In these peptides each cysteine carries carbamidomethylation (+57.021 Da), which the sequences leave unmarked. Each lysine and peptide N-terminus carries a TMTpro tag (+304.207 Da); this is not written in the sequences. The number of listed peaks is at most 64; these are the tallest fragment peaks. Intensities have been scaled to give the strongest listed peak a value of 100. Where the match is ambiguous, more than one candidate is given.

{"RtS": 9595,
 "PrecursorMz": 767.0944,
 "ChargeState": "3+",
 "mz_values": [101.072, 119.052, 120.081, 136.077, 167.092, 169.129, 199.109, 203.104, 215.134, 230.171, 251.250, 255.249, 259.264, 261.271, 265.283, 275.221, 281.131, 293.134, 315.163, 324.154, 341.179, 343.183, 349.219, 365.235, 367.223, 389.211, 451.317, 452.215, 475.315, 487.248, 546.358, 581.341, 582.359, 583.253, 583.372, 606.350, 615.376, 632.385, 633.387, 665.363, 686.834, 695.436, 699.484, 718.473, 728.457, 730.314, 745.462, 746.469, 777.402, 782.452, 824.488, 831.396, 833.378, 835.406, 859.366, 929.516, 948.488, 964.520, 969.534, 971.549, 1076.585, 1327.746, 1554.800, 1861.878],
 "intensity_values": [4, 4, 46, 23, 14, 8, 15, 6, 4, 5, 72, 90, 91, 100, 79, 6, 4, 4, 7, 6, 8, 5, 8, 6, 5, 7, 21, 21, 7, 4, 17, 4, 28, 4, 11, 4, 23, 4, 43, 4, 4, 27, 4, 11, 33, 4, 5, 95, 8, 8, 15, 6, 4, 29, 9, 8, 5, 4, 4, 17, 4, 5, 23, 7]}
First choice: AVASLPPEQMFELMK
ID confidence: high
Precursor mass error: +0.0 ppm
Explained intensity: 37%
Backbone bonds with an ion: 9 of 14
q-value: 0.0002
Measured neutral mass: 2298.261 Da
Peaks accounted for:
b5	746.469
imm(F)	120.081
b4	633.387
b5-18	728.457
y2	582.359
y3	695.436
b4-18	615.376
internal-PPEQ	452.215
y1	451.317
b3	546.358
y5	971.549
y4	824.488
a5	718.473
y10^2	777.402
b2	475.315
internal-PPE	324.154
internal-PPEQM	583.253
imm(Q)	101.072
Probable co-eluting peptide: ATENDIYNFFSPLNPVR, 3+, precursor 767.73. Ions: y7 782.452, b5 835.406, y8 929.516, b6 948.488, y9 1076.585

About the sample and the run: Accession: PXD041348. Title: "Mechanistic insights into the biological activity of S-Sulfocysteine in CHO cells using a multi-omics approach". Organism(s): Cricetulus griseus. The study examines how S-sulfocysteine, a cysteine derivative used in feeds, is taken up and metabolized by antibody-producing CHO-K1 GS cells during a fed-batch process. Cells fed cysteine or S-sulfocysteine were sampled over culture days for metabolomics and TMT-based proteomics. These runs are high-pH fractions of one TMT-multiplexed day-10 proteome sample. Proteolytic enzyme: trypsin. Analysis was carried out on timsTOF Pro.